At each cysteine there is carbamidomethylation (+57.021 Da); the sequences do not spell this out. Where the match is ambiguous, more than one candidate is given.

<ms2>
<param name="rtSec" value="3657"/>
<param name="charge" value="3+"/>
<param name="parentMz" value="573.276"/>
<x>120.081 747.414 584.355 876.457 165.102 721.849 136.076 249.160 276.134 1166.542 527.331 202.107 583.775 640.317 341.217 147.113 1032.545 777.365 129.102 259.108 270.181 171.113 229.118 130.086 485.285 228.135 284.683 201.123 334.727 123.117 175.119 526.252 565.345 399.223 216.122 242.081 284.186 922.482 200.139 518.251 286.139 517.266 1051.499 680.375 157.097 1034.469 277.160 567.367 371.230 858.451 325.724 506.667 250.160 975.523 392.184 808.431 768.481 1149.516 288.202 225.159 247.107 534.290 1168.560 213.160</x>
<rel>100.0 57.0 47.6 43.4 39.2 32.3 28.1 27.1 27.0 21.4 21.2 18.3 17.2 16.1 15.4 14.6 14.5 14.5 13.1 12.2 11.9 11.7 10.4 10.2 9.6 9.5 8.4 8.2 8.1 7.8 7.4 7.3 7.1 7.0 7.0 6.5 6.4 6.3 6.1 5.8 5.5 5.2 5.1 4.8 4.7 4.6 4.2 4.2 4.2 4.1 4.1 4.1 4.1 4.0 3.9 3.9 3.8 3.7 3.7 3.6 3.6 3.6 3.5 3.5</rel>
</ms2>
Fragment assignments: y1 +K (147.113), y4 +RYV (565.345), y5 +D (680.375), y6 +Q (808.431), y7 +N (922.482), y9 +DE (1166.542), y9(2+) (583.775), y10(2+) +I (640.317), y11(2+) +Y (721.849), b2 +FQ (276.134), y1-18 (129.102), y1-17 (130.086), y9-17 (1149.516), b2-17 (259.108), YID internal (392.184), immonium F (120.081), immonium Y (136.076)
Leading candidate: FQYIDENQDRYVK
Reliability: 99%
PTMs: none; Share of listed intensity explained: 38%; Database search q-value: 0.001; Source protein: Cytosolic non-specific dipeptidase (Cndp2, Q9D1A2); Residues: 8-20; Observed mass: 1716.806 Da; Stretches of unproven order: F1-Q2, D5-E6, R10-V12

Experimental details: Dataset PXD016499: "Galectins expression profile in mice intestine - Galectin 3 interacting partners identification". The specimen is from Mus musculus. Recorded for this sample: strain: C57BL/6; material: jejunum enterocytes. Cleavage enzyme: trypsin. MS2 fragmentation method: HCD.